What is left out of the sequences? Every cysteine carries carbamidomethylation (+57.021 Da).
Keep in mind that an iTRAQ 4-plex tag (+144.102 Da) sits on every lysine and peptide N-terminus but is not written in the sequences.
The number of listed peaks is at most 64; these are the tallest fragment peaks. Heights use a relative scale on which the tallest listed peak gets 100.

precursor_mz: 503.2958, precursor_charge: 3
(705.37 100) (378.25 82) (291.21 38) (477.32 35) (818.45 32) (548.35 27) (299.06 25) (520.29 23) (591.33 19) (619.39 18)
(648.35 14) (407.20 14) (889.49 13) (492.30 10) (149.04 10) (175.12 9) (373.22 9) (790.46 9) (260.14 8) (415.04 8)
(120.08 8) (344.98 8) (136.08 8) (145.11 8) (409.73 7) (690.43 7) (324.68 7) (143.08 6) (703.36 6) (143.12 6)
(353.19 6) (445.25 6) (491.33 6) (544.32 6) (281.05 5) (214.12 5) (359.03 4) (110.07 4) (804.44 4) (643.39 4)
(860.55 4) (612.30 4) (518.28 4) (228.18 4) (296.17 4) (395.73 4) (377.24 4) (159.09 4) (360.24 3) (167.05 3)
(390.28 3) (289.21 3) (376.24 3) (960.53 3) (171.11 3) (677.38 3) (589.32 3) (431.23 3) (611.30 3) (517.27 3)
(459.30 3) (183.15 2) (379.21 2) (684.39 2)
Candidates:
1) DFLAGGIAAAVSK | high, 99%
Molecular formula: C63[13C]6H114N16[15N]2O19; Explained intensity: 71%; Bonds covered: 12 of 12; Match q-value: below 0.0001; Protein: ADP/ATP translocase 1 (Slc25a4, P48962); Precursor neutral mass: 1506.866 Da; Order not shown by the fragments: none
Assigned peaks: immonium F 120.08 | AA internal 143.08 | GI-CO internal 143.12 | intact tag 145.11 | GI internal 171.11 | AAA internal 214.12 | b1 260.14 | y1 291.21 | y2-H2O 360.24 | y2 378.25 | a2 379.21 | b2 407.20 | y3-H2O 459.30 | y3 477.32 | a3 492.30 | b3 520.29 | y4 548.35 | b4 591.33 | y5 619.39 | b5 648.35 | a6 677.38 | y6 690.43 | b6 705.37 | a7 790.46 | b7 818.45 | b8 889.49 | b9 960.53

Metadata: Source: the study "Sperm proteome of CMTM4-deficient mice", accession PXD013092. Organism(s): Mus musculus. Conditions of this sample: material: sperm; itraq mix: Cmtm4 knockout and wild type. The protease here was trypsin. Data acquired on Q Exactive.